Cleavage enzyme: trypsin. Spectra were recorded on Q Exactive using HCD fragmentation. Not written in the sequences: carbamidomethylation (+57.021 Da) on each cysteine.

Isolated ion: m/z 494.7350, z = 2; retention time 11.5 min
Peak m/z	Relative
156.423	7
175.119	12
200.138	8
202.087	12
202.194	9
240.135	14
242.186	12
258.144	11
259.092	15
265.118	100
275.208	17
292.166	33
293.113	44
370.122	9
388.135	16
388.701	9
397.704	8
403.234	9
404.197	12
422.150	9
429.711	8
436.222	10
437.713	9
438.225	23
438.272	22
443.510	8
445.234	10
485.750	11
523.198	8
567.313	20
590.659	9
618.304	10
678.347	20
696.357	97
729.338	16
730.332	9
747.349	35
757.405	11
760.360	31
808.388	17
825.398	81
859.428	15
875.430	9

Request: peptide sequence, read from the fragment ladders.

For the precursor at m/z 494.7350 in charge state 2+, the neutral mass is 987.455 Da.

From the C-terminus, the y series, with water plus one proton (19.018) as its origin:
y2 275.208: +256.190 = a mass that would fit K + K
y3 438.272: +163.064 = Y
y4 567.313: +129.041 = E
y5 696.357: +129.044 = E
y6 825.398: +129.041 = E
Last y ion to MH+: 163.06 = Y

The b-ion series, read from the N-terminus, with a start of 1.007 (one proton):
b2 293.113: +292.106 = a gap that may be E + Y (this step gives no order)
b3 422.150: +129.037 = E

The steps fix YEEEY(256.190 Da), where a mass stands for residues that they leave open.

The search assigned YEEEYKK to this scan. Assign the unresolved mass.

The gap of 256.190 is KK, calculated 256.190.
The whole peptide comes to 987.455 Da, against 987.455 measured.

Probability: 0.99
Peak labels: 275.208 (y(2)); 438.272 (y(3)); 567.313 (y(4)); 696.357 (y(5)); 825.398 (y(6)); 293.113 (b(2)); 422.150 (b(3)); 678.347 (y(5)-H2O); 404.197 (y(6)-H2O^2); 265.118 (a(2)); 259.092 (int EE); 292.166 (int YK); 370.122 (int EEE-H2O); 388.135 (int EEE)